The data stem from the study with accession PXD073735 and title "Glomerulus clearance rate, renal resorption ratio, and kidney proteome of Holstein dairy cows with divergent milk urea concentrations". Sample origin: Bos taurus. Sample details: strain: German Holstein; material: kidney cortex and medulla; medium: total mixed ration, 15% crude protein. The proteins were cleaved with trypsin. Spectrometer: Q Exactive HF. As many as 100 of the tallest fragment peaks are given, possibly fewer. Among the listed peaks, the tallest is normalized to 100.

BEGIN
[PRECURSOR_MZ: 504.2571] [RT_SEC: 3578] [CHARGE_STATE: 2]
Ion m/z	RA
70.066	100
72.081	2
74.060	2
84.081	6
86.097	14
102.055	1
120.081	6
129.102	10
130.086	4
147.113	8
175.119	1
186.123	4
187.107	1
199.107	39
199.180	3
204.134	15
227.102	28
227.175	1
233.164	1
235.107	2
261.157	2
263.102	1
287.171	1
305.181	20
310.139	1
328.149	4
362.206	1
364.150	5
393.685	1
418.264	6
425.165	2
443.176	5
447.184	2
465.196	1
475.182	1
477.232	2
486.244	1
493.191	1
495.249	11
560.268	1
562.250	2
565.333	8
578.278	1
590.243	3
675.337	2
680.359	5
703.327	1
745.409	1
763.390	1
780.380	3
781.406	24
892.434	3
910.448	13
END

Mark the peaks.
70.066 = imm P; 74.060 = imm T; 84.081 = imm K-17; 86.097 = imm L/I; 102.055 = imm E; 120.081 = imm F; 129.102 = y1-18; 130.086 = y1-17; 147.113 = y1; 186.123 = y2-18; 187.107 = y2-17; 199.107 = a2; 204.134 = y2; 227.102 = b2; 233.164 = internal FL-28; 235.107 = internal DF-28; 261.157 = internal FL; 263.102 = internal DF; 287.171 = y3-18; 305.181 = y3; 310.139 = b3-18; 328.149 = b3; 362.206 = internal FLT; 364.150 = internal TDF; 418.264 = y4; 425.165 = b4-18; 443.176 = b4; 477.232 = internal TDFL; 493.191 = internal ETDF; 495.249 = prec-18^2+; 562.250 = a5; 565.333 = y5; 590.243 = b5; 675.337 = a6; 680.359 = y6; 703.327 = b6; 763.390 = y7-18; 781.406 = y7; 892.434 = y8-18; 910.448 = y8

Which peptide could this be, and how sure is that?
PETDFLTGK - very high, 99%